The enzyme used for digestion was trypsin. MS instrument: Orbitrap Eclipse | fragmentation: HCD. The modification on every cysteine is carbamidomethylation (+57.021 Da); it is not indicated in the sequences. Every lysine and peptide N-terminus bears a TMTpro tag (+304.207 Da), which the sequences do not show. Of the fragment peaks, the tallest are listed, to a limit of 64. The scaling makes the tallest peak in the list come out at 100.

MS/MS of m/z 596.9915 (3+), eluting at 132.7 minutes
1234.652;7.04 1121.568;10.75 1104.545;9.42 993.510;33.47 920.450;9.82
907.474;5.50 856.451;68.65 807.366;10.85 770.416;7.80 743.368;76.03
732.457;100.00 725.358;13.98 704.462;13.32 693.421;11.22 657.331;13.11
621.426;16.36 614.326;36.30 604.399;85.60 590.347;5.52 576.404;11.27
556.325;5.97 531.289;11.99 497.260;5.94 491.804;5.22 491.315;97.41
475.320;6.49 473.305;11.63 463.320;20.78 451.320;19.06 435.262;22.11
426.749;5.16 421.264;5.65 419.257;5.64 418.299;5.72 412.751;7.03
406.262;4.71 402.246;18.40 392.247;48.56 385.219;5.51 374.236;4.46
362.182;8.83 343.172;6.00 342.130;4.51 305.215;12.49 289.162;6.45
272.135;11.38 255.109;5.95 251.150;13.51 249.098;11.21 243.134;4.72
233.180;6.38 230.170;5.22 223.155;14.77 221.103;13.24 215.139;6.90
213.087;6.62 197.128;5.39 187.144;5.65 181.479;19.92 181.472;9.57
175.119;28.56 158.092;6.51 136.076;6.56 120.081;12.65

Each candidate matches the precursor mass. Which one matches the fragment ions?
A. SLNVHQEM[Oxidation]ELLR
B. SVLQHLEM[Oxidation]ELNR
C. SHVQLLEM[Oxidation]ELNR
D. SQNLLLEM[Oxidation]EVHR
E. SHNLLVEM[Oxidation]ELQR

SVLQHLEM[Oxidation]ELNR, option B. For the b and y ions, the match counts are 2 for A, 13 for B, 10 for C, 2 for D and 4 for E.

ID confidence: very high
Identified fragments: y_1 +R (175.12); y_2 +N (289.16); y_3 +L (402.25); y_4 +E (531.29); y_6 +EM[Oxidation] (807.37); y_7 +L (920.45); b_1 +S (392.25); b_2 +V (491.32); b_3 +L (604.40); b_4 +Q (732.46); b_5²⁺ +H (435.26); b_6²⁺ +L (491.80); b_7²⁺ +E (556.33); y_1-NH3 (158.09); y_2-NH3 (272.14); y_3-NH3 (385.22); y_5-CH4SO (614.33); y_6-CH4SO (743.37); y_7-CH4SO (856.45); y_8-CH4SO (993.51); y_9-CH4SO (1121.57); y_10-CH4SO (1234.65); b_2-H2O (473.31); b_5-NH3²⁺ (426.75); a_2 (463.32); a_3 (576.40); a_4 (704.46); internal LE-CO (215.14); internal HL-CO (223.16); internal LE (243.13); internal HL (251.15); cleaved tag (305.22)